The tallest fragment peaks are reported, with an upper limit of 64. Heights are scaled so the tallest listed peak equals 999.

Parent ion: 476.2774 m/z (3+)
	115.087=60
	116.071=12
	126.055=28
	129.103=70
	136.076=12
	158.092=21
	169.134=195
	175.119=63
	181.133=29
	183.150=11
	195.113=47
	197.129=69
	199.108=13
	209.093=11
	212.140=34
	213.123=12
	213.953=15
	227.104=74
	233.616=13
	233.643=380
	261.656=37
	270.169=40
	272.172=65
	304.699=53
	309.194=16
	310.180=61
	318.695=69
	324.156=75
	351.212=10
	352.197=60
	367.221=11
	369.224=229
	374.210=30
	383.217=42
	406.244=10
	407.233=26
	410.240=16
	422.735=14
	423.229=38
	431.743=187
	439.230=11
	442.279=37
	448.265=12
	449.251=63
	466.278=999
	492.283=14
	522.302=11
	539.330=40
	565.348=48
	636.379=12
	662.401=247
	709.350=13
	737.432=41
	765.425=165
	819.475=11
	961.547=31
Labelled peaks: 129.103 -> b(2)++ | 158.092 -> y(1)-NH3 | 169.134 -> internal PV-CO | 175.119 -> y(1) | 195.113 -> internal PP | 197.129 -> internal PV | 199.108 -> internal PE-CO | 209.093 -> internal PE-H2O | 227.104 -> internal PE | 233.643 -> y(4)++ | 261.656 -> b(5)-NH3++ | 270.169 -> b(5)++ | 272.172 -> y(2) | 310.180 -> b(6)-NH3++ | 318.695 -> b(6)++ | 324.156 -> internal PPE | 351.212 -> y(3)-H2O | 352.197 -> y(3)-NH3 | 369.224 -> y(3) | 374.210 -> b(7)-H2O++ | 383.217 -> b(7)++ | 422.735 -> b(8)-H2O++ | 423.229 -> b(8)-NH3++ | 431.743 -> b(8)++ | 442.279 -> b(4) | 448.265 -> y(4)-H2O | 449.251 -> y(4)-NH3 | 466.278 -> y(4) | 522.302 -> b(5)-NH3 | 539.330 -> b(5) | 565.348 -> y(5) | 636.379 -> b(6) | 662.401 -> y(6) | 737.432 -> a(7) | 765.425 -> b(7) | 961.547 -> b(9)
Proposed sequence: KKNAPPEPVPPPR
Confidence: 99%
Calculated monoisotopic mass: 1425.8092 Da
Matched intensity: 90%
Cleavages seen: 10 of 12
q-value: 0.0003
Neutral mass: 1425.810 Da
Order not shown by the fragments: N3-A4

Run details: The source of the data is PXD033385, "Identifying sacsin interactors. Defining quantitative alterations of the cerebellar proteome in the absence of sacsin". Species in the dataset: Homo sapiens and Mus musculus. Sample conditions: strain: SH-SY5Y; material: SH-SY5Y cells differentiated into neurons; genotype: SACS knockout; treatment: anti-sacsin immunoprecipitation; extract: sacsin immunoprecipitation eluate; method: Q Exactive HF. Digest: trypsin. The peptide ions were fragmented by HCD.